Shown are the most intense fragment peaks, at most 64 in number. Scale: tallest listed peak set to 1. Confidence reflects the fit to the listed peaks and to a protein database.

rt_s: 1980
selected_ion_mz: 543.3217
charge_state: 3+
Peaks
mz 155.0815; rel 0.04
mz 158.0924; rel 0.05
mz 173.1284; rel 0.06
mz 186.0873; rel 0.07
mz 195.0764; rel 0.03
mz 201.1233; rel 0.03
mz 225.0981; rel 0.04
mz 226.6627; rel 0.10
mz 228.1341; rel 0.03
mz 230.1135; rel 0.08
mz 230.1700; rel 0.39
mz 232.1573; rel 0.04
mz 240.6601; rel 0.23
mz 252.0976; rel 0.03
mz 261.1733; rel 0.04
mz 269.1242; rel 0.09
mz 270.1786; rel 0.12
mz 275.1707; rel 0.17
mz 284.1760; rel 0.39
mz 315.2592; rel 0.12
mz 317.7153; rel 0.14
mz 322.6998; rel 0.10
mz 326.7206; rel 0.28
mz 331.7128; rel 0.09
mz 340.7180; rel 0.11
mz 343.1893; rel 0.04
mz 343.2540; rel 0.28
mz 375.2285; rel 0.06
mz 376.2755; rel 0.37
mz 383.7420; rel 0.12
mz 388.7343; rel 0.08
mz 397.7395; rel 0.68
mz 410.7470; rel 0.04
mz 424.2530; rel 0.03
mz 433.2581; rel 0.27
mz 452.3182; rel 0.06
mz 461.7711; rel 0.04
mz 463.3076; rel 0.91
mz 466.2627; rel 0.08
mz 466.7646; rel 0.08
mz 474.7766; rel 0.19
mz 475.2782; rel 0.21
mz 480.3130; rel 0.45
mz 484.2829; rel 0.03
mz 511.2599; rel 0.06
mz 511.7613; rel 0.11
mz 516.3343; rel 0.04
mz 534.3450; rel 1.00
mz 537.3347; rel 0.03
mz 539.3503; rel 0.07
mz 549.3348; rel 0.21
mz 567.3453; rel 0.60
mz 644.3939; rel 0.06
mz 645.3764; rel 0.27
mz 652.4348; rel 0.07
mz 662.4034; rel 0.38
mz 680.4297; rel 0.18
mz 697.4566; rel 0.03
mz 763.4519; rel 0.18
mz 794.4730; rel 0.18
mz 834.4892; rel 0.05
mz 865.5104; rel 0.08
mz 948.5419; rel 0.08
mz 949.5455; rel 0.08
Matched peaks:
y1 +K[TMT6plex]: 376.2755
y2 +S: 463.3076
y2(2+): 232.1573
y3 +A: 534.3450
y4 +Q: 662.4034
y5 +T: 763.4519
y6 +A: 834.4892
b1 +[TMT6plex]-I: 343.2540
b2 +H: 480.3130
b2(2+): 240.6601
b3 +S: 567.3453
b3(2+): 284.1760
b4 +I: 680.4297
b4(2+): 340.7180
b5 +N: 794.4730
b5(2+): 397.7395
b6 +A: 865.5104
b6(2+): 433.2581
y3-H2O: 516.3343
y4-H2O: 644.3939
y4-NH3: 645.3764
y4-H2O(2+): 322.6998
b3-H2O: 549.3348
b3-H2O(2+): 275.1707
b4-H2O(2+): 331.7128
b5-H2O(2+): 388.7343
b6-H2O(2+): 424.2530
a1: 315.2592
a2: 452.3182
a3: 539.3503
a4: 652.4348
internal NA-CO: 158.0924
internal SI-CO: 173.1284
internal NA: 186.0873
internal SI: 201.1233
internal HS: 225.0981
internal IN: 228.1341
internal TQ: 230.1135
whole tag: 230.1700
Putative IDs: {"[TMT6plex]-IHSINATQASK[TMT6plex]": "99%"}
PTMs: a TMT 6/10/11-plex tag on the N-terminus and a TMT 6/10/11-plex tag on K11
Molecular formula: C65[13C]8H124N18[15N]2O21
Calculated monoisotopic mass: 1626.9459 Da
Explained intensity: 80%
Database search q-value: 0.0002
Protein match: transketolase (Tkt, Q9VHN7)
Location: 23-33
Organism: Drosophila melanogaster

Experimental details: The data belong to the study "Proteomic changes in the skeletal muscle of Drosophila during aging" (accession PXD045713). Taxon: Drosophila melanogaster. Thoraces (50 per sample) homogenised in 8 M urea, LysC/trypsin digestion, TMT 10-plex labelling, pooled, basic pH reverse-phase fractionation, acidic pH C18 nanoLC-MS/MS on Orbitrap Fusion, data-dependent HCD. Recorded for this sample: run type: fraction series; strain: w1118; material: thorax (skeletal muscle), male; mixed conditions: age 1 week and 8 weeks; fraction: 2. Enzyme used for proteolysis: trypsin. Mass spectrometer: Orbitrap Fusion. Fragmentation method: HCD.